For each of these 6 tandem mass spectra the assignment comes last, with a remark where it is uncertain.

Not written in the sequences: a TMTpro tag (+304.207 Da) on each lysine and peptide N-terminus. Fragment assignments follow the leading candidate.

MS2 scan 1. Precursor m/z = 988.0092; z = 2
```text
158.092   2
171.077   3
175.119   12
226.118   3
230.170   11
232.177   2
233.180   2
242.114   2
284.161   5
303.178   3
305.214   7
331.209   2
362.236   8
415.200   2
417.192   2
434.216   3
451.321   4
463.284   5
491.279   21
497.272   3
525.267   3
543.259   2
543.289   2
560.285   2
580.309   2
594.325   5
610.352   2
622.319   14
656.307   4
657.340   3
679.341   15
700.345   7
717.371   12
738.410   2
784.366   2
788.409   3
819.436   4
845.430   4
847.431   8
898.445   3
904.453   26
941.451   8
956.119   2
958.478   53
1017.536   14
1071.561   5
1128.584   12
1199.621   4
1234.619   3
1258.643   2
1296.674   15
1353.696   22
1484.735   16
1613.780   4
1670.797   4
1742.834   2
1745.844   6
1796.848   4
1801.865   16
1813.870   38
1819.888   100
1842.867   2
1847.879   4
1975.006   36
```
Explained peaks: 175.119 [y1]; 303.178 [y3]; 717.371 [y7]; 788.409 [y8]; 845.430 [y9]; 958.478 [y10]; 1071.561 [y11]; 1128.584 [y12]; 1199.621 [y13]; 1296.674 [y14]; 1353.696 [y15]; 1484.735 [y16]; 1613.780 [y17]; 362.236 [b1]; 491.279 [b2]; 622.319 [b3]; 679.341 [b4]; 847.431 [b6]; 904.453 [b7]; 1017.536 [b8]; 1258.643 [b11]; 158.092 [y1-NH3]; 700.345 [y7-NH3]; 941.451 [y10-NH3]; 463.284 [a2]; 594.325 [a3]; 819.436 [a6]; 1975.006 [parent]; 171.077 [internal P[Oxidation]G]; 226.118 [internal GPA]; 242.114 [internal P[Oxidation]GA]; 284.161 [internal GIP[Oxidation]]; 415.200 [internal PGLM[Oxidation]]; 543.259 [internal PGLM[Oxidation]GA]; 305.214 [tag ion]
ID: GEMGPAGIP[Oxidation]GAPGLM[Oxidation]GAR 50% / GEMGPAGIP[Oxidation]GAP[Oxidation]GLMGAR 45%
The doubt is over which residue is modified.
Protein match: Collagen alpha-1(III) chain (COL3A1, P02461) | Location: 396-413 | Observed mass: 1974.004 Da

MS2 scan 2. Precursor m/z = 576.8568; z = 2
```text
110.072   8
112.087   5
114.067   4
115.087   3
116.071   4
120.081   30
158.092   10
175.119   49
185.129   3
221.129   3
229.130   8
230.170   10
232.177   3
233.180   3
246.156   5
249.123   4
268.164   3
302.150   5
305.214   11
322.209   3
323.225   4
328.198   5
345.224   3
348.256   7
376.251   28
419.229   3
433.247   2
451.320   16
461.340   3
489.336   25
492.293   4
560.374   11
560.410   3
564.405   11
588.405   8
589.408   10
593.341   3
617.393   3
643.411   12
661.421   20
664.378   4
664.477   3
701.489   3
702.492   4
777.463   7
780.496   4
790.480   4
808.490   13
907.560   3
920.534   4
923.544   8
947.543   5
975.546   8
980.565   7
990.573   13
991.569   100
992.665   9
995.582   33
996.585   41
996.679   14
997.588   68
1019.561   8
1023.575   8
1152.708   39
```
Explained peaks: 175.119 [y1]; 246.156 [y2]; 345.224 [y3]; 492.293 [y4]; 593.341 [y5]; 664.378 [y6]; 777.463 [y7]; 376.251 [b1]; 489.336 [b2]; 560.374 [b3]; 661.421 [b4]; 808.490 [b5]; 907.560 [b6]; 158.092 [y1-NH3]; 229.130 [y2-NH3]; 328.198 [y3-NH3]; 643.411 [b4-H2O]; 790.480 [b5-H2O]; 348.256 [a1]; 461.340 [a2]; 780.496 [a5]; 1152.708 [parent]; 419.229 [internal ATFV]; 433.247 [internal LATF]; 112.087 [immonium R-NH3]; 120.081 [immonium F]; 305.214 [tag ion]
ID: ALATFVAR 99%
PTMs: only the fixed ones | Protein match: Acyl-coenzyme A thioesterase 11 (ACOT11, Q8WXI4) | Location: 145-152 | Observed mass: 1151.699 Da | Stretches of unproven order: none

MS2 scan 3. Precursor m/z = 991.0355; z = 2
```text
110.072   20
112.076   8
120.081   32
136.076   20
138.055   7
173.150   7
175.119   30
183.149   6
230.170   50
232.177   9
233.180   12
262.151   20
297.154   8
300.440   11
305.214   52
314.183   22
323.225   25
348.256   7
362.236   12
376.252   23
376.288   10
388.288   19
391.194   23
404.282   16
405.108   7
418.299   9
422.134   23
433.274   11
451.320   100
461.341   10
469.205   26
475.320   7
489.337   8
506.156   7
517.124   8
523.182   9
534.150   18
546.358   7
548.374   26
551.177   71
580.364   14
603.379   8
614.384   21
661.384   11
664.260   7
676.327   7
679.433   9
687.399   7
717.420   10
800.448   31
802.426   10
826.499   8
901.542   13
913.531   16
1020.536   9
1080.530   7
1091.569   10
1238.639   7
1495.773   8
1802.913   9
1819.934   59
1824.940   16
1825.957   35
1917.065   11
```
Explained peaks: 175.119 [y1]; 262.151 [y2]; 391.194 [y3]; 676.327 [y6]; 1080.530 [y9]; 362.236 [b1]; 475.320 [b2]; 603.379 [b3]; 717.420 [b4]; 901.542 [b6]; 136.076 [immonium Y]; 305.214 [tag ion]
ID: GLQNLAYQLGLDESR 90%
PTMs: only the fixed ones | Protein match: Protein lin-52 homolog (LIN52, Q52LA3) | Location: 86-100 | Observed mass: 1980.056 Da | Stretches of unproven order: L5-A6, Y7-L9, G10-D12

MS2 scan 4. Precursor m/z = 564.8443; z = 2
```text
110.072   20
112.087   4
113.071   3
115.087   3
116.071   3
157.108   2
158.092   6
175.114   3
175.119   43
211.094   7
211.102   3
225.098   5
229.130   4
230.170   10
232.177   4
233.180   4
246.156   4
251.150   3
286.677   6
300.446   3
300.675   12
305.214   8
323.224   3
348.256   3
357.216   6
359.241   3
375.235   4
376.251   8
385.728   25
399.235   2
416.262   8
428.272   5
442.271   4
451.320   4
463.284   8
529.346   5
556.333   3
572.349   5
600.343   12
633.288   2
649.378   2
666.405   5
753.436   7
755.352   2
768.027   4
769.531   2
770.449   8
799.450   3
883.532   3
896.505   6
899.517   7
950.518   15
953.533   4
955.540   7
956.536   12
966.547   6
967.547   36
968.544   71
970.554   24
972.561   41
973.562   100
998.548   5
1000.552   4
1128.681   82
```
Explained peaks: 175.119 [y1]; 246.156 [y2]; 359.241 [y3]; 416.262 [y4]; 529.346 [y5]; 666.405 [y6]; 753.436 [y7]; 376.251 [b1]; 463.284 [b2]; 600.343 [b3]; 357.216 [b4^2]; 770.449 [b5]; 385.728 [b5^2]; 883.532 [b6]; 442.271 [b6^2]; 157.108 [y1-H2O]; 158.092 [y1-NH3]; 229.130 [y2-NH3]; 399.235 [y4-NH3]; 649.378 [y6-NH3]; 348.256 [a1]; 572.349 [a3]; 556.333 [parent-NH3^2]; 1128.681 [parent]; 110.072 [immonium H]; 112.087 [immonium R-NH3]; 305.214 [tag ion]
ID: ASHLGLAR 99%
PTMs: only the fixed ones | Protein match: Complement C3 (C3, P01024) | Location: 741-748 | Observed mass: 1127.674 Da | Stretches of unproven order: none

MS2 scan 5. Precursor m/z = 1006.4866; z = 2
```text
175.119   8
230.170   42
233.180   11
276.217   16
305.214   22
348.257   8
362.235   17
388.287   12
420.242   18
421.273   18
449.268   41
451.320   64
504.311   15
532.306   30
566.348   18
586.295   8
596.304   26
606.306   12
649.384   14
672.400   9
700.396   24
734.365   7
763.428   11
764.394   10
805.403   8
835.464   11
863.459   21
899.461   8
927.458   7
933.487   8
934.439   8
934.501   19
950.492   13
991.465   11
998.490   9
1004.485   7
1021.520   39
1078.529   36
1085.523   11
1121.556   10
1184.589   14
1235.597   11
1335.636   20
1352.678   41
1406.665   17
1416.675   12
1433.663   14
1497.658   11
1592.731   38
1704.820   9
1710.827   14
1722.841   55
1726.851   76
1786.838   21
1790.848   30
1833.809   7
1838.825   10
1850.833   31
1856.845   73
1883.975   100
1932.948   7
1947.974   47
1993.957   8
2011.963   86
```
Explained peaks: 451.320 [y1]; 566.348 [y2]; 998.490 [y6]; 1085.523 [y7]; 1416.675 [y10]; 362.235 [b1]; 449.268 [b2]; 596.304 [b3]; 764.394 [b5]; 927.458 [b6]; 649.384 [y3-CH4SO]; 763.428 [y4-CH4SO]; 1021.520 [y7-CH4SO]; 1184.589 [y8-CH4SO]; 1352.678 [y10-CH4SO]; 532.306 [b3-CH4SO]; 700.396 [b5-CH4SO]; 863.459 [b6-CH4SO]; 950.492 [b7-CH4SO]; 1121.556 [b9-CH4SO]; 1235.597 [b10-CH4SO]; 1497.658 [b12-CH4SO]; 421.273 [a2]; 899.461 [a6]; 2011.963 [parent]; 305.214 [tag ion]
ID: GSM[Oxidation]PAYSGNNM[Oxidation]DK 99%
PTMs: oxidation on M3 and oxidation on M11 | Protein match: Plasma membrane ascorbate-dependent reductase CYBRD1 (CYBRD1, Q53TN4) | Location: 247-259 | Observed mass: 2010.959 Da | Stretches of unproven order: P4-A5, G8-M11

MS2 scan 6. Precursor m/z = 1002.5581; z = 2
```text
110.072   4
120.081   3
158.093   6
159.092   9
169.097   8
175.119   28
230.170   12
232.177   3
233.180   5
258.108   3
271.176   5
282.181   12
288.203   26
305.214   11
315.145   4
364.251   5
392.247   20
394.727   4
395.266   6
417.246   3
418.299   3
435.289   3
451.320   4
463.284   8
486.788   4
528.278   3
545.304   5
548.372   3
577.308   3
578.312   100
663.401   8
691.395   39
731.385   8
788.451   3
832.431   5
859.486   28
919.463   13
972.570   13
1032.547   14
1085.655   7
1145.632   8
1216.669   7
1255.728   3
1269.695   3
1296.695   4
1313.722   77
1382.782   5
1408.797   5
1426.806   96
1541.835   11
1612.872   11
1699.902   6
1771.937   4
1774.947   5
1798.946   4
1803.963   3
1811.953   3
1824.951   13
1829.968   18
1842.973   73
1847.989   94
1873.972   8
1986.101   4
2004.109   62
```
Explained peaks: 175.119 [y1]; 288.203 [y2]; 417.246 [y3]; 545.304 [y4]; 731.385 [y5]; 832.431 [y6]; 919.463 [y7]; 1032.547 [y8]; 1145.632 [y9]; 1216.669 [y10]; 1313.722 [y11]; 1426.806 [y12]; 1541.835 [y13]; 1612.872 [y14]; 392.247 [b1]; 463.284 [b2]; 578.312 [b3]; 691.395 [b4]; 788.451 [b5]; 859.486 [b6]; 972.570 [b7]; 1085.655 [b8]; 158.093 [y1-NH3]; 271.176 [y2-NH3]; 528.278 [y4-NH3]; 1296.695 [y11-NH3]; 1408.797 [y12-H2O]; 1255.728 [b10-H2O]; 364.251 [a1]; 435.289 [a2]; 663.401 [a4]; 2004.109 [parent]; 169.097 [internal PA]; 258.108 [internal QE]; 282.181 [internal LPA]; 315.145 [internal WQ]; 395.266 [internal LPAI]; 159.092 [immonium W]; 305.214 [tag ion]
ID: SADLPAIISTWQELR 99%
PTMs: only the fixed ones | Protein match: Serine--tRNA ligase, mitochondrial (SARS2, Q9NP81) | Location: 83-97 | Observed mass: 2003.102 Da | Stretches of unproven order: none

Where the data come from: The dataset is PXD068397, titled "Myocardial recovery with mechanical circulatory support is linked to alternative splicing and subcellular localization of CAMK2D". The sample under study is from Homo sapiens. The study seeks molecular signatures of myocardial recovery (reverse remodeling) after left ventricular assist device support in heart failure. Paired pre- and post-LVAD myocardial samples from responders and non-responders, plus non-failing control hearts, were profiled by RNA-seq and TMT proteomics and phosphoproteomics, with follow-up in rodent cardiomyocytes and engineered heart tissues. Digestion: trypsin. Spectrometer: Q Exactive HF-X. The peak lists were processed by MaxQuant, which moves fragments of known charge to their 1+ m/z.